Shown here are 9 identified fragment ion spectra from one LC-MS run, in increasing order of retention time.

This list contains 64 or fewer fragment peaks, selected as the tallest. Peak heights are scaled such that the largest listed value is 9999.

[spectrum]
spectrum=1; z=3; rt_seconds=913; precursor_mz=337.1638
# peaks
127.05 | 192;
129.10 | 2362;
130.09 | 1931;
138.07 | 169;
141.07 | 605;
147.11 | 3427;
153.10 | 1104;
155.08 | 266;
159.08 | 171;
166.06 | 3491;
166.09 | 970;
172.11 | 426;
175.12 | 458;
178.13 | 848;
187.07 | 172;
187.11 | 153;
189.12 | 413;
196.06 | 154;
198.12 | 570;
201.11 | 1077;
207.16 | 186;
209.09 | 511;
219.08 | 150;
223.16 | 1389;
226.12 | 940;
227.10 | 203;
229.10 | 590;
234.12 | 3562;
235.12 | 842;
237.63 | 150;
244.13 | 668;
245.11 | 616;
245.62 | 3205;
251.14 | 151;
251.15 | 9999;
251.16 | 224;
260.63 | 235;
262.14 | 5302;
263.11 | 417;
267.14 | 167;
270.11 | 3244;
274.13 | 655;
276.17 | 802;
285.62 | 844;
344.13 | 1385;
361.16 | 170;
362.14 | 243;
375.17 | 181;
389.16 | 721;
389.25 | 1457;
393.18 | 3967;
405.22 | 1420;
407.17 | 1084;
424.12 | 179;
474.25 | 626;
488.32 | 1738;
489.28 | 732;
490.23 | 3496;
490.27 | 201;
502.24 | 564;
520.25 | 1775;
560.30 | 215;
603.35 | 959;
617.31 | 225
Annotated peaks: 147.11 y1 +K, 262.14 y2 +D, 393.18 y3 +M, 490.23 y4 +P, 245.62 y4²⁺, 251.15 b2 +IH, 405.22 b4 +PG, 520.25 b5 +D, 260.63 b5²⁺, 617.31 b6 +P, 129.10 y1-H2O, 130.09 y1-NH3, 244.13 y2-H2O, 245.11 y2-NH3, 375.17 y3-H2O, 502.24 b5-H2O, 223.16 a2, 155.08 int PG, 201.11 int PM-CO, 229.10 int PM, 235.12 int HP, 270.11 int PGD, 344.13 int DPM, 407.17 int HPGD
Best match: IHPGDPMDK (confidence 99%)
Theoretical neutral mass: 1008.4699 Da
Order taken from the database: I1-H2, P3-G4

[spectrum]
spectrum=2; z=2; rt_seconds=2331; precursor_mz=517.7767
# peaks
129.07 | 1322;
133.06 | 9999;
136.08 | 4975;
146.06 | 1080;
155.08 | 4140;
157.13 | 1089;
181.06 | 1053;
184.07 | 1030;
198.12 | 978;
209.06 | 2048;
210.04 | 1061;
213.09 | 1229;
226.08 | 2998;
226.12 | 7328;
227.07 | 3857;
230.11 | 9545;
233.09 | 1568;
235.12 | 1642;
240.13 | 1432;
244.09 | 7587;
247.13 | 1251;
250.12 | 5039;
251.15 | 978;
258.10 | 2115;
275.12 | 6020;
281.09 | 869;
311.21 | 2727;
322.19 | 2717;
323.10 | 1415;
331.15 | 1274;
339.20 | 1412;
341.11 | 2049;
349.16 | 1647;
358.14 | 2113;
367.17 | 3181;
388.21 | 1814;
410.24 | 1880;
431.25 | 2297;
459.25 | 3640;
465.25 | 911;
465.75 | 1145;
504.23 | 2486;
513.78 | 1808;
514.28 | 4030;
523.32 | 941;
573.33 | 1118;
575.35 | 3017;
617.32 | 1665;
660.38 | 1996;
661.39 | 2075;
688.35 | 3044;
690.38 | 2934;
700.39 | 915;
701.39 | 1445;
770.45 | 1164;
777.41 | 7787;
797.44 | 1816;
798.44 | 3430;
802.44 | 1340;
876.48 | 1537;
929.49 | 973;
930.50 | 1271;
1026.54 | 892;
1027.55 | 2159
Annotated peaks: 575.35 y5, 690.38 y6 +D, 777.41 y7 +S, 876.48 y8 +V, 240.13 b3-H2O
Best match: GTVSDSLLSR (confidence 90%)
Theoretical neutral mass: 1033.5404 Da
Order taken from the database: G1-T2, S6-R10

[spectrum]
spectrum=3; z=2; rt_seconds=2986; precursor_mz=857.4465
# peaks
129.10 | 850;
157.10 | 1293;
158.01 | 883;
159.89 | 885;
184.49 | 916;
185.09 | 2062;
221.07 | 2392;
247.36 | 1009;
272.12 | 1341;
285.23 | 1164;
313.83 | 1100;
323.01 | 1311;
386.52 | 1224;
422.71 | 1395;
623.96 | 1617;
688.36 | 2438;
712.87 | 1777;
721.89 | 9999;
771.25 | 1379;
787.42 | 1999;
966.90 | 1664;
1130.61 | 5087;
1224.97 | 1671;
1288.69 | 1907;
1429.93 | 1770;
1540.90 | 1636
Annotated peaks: 688.36 y6, 787.42 y7 +V, 1130.61 y10 +PFV, 1288.69 y12 +TG, 721.89 y14²⁺ +PG, 185.09 b2 +SP, 272.12 b3 +S, 129.10 y1-H2O, 712.87 y14-H2O²⁺, 157.10 a2
Best match: SPSPGTGPFVVEGQQVK (confidence 90%)
Theoretical neutral mass: 1712.8733 Da
Order taken from the database: S1-P2, P4-G5, T6-G7, P8-V10, E12-K17

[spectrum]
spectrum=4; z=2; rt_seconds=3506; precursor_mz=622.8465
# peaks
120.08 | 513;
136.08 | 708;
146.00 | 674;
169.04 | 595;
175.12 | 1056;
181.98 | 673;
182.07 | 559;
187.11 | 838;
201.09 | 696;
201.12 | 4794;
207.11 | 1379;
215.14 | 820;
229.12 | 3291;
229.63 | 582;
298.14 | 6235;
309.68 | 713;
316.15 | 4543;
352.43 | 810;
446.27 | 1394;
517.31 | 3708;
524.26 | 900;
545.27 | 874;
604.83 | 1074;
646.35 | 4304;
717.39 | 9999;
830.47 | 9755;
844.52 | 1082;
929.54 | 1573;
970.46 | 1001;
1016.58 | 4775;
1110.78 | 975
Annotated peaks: 175.12 y1 +R, 446.27 y4 +GLT, 517.31 y5 +A, 646.35 y6 +E, 717.39 y7 +A, 830.47 y8 +L, 929.54 y9 +V, 1016.58 y10 +S, 229.12 b2 +VE, 316.15 b3 +S, 298.14 b3-H2O, 201.12 a2, 187.11 int SV, 201.09 int AE, 215.14 int LT
Best match: VESVLAEAGLTR (confidence 99%)
Theoretical neutral mass: 1243.6772 Da
Order taken from the database: V1-E2, G9-T11

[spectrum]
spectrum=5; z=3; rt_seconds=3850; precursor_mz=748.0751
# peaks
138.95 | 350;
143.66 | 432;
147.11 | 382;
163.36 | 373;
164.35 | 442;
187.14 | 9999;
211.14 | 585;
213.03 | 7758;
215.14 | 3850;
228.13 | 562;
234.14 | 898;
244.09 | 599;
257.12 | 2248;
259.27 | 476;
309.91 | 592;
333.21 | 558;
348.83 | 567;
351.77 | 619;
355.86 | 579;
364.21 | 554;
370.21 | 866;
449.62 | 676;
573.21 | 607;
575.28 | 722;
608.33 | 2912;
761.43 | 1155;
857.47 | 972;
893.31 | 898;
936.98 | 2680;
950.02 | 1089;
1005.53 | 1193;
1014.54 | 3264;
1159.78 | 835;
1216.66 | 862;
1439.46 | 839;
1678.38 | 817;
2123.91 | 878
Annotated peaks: 147.11 y1 +K, 234.14 y2 +S, 333.21 y3 +V, 950.02 y17²⁺, 1014.54 y18²⁺ +E, 215.14 b2 +TI, 1005.53 y18-H2O²⁺, 187.14 a2
Best match: TIESVDAITRHPLYAELVSK (confidence 90%)
Theoretical neutral mass: 2241.2005 Da
Order taken from the database: T1-I2, S4-L17

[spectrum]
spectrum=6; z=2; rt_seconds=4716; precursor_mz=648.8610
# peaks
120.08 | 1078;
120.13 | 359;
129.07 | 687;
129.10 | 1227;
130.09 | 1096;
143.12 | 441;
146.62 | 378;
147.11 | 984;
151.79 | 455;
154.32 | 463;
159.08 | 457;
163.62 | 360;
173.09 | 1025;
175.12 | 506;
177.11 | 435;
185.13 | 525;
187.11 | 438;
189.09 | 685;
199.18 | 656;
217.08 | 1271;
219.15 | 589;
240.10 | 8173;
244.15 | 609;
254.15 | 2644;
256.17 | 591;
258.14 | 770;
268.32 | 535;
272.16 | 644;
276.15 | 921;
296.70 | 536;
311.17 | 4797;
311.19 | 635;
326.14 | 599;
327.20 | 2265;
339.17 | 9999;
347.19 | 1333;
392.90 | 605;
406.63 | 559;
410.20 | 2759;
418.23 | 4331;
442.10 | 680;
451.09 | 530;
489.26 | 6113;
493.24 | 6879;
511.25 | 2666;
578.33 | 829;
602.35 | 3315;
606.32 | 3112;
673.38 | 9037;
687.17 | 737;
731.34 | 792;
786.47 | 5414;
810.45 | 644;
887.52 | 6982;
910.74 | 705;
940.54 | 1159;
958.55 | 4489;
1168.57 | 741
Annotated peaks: 147.11 y1 +K, 276.15 y2 +E, 347.19 y3 +A, 418.23 y4 +A, 489.26 y5 +A, 602.35 y6 +I, 673.38 y7 +A, 786.47 y8 +L, 887.52 y9 +T, 958.55 y10 +A, 240.10 b2 +[Gln->pyro-Glu]-QQ, 339.17 b3 +V, 410.20 b4 +A, 511.25 b5 +T, 129.10 y1-H2O, 130.09 y1-NH3, 258.14 y2-H2O, 940.54 y10-H2O, 493.24 b5-H2O, 606.32 b6-H2O, 311.17 a3, 173.09 int AT, 185.13 int LA, 254.15 int VAT-H2O, 256.17 int AIA, 272.16 int VAT, 327.20 int AIAA
Best match: [Gln->pyro-Glu]-QQVATLAIAAAEK (confidence 99%)
Theoretical neutral mass: 1295.7085 Da
Order taken from the database: Q1-Q2

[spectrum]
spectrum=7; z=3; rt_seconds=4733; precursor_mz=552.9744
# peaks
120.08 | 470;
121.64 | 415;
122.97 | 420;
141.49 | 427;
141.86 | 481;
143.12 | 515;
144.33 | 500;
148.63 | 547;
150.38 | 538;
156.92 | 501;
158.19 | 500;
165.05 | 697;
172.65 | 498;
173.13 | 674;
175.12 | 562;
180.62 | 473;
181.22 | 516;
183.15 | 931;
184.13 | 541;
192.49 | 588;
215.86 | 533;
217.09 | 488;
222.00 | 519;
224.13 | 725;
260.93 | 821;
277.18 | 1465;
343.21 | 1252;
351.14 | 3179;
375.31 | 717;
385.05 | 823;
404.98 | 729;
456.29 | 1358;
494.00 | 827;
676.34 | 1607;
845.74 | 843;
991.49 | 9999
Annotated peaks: 175.12 y1 +R, 343.21 y3 +AP, 456.29 y4 +L, 277.18 y5²⁺ +P, 676.34 b6, 991.49 b9 +LSD, 173.13 a2, 120.08 Imm-F
Best match: SLGRFDLSDIPLAPR (confidence 90%)
Theoretical neutral mass: 1655.8995 Da
Order taken from the database: S1-D6, L7-D9, A13-P14

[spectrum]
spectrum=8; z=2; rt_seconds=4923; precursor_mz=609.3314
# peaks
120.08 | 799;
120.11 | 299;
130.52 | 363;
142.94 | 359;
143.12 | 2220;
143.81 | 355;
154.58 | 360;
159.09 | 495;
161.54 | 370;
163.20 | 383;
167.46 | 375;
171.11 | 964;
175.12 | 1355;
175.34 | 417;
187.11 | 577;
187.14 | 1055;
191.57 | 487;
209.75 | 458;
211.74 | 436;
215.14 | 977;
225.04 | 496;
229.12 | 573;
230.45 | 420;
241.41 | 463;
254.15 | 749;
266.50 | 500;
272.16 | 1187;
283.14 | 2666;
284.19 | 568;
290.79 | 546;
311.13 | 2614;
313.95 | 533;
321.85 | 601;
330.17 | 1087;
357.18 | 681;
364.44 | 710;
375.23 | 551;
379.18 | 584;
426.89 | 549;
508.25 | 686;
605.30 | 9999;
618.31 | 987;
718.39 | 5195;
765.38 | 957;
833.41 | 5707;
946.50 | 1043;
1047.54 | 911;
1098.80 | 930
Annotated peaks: 175.12 y1 +R, 508.25 y4 +GFE, 605.30 y5 +P, 718.39 y6 +L, 833.41 y7 +D, 946.50 y8 +L, 1047.54 y9 +T, 171.11 b2 +GL, 272.16 b3 +T, 254.15 b3-H2O, 143.12 a2, 187.14 int LT-CO, 215.14 int LT, 229.12 int LD, 330.17 int TLD, 120.08 Imm-F
Best match: GLTLDLPGFER (confidence 99%)
Theoretical neutral mass: 1216.6452 Da
Order taken from the database: G1-L2, G8-E10

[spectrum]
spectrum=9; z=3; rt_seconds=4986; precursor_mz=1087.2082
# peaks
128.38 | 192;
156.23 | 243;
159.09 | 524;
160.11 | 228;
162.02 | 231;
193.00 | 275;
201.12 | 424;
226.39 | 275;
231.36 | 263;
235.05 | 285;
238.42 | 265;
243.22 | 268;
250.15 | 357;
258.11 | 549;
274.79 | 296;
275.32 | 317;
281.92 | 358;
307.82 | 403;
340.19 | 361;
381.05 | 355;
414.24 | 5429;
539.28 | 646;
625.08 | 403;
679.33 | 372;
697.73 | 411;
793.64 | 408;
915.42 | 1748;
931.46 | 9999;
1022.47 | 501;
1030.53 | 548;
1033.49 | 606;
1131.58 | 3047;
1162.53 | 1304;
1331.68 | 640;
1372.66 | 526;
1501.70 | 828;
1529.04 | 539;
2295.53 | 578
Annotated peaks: 414.24 y4, 931.46 y9, 1030.53 y10 +V, 1131.58 y11 +T, 1331.68 y13 +TV, 1033.49 b9, 1162.53 b10 +E, 1372.66 b12 +PL, 1501.70 b13 +E, 915.42 b16²⁺ +AQE, 201.12 int VT, 258.11 int QE, 340.19 int EPL, 539.28 int PLEAQ, 159.09 Imm-W
Best match: EAWNVAHPQEPLEAQEVTVTVPASFDPAAR (confidence 90%)
Theoretical neutral mass: 3258.5946 Da
Order taken from the database: E1-Q9, P11-L12, A14-E16, T18-V19, P22-D26, P27-R30

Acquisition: Species: Candidatus Thiodictyon syntrophicum str. Cad16. Purple sulfur bacterium str. Cad16T cultures were incubated in dialysis bags in the Lake Cadagno chemocline for three months. Samples were taken during day (light) and night (dark) to compare the proteome by label-free quantitative proteomics. Cell pellets lysed in sodium deoxycholate, sonicated, digested with iST kit; nanoLC C18 column, Q Exactive DDA, label-free quantification with MaxQuant. Experimental condition: strain: Cad16T; genome: GCA_002813775.1; material: cells from in situ dialysis bag culture; medium: autotrophic Pfennig's medium II; setting: Lake Cadagno chemocline, in situ. The peptides come from proteins digested with trypsin. Setup: Q Exactive, HCD.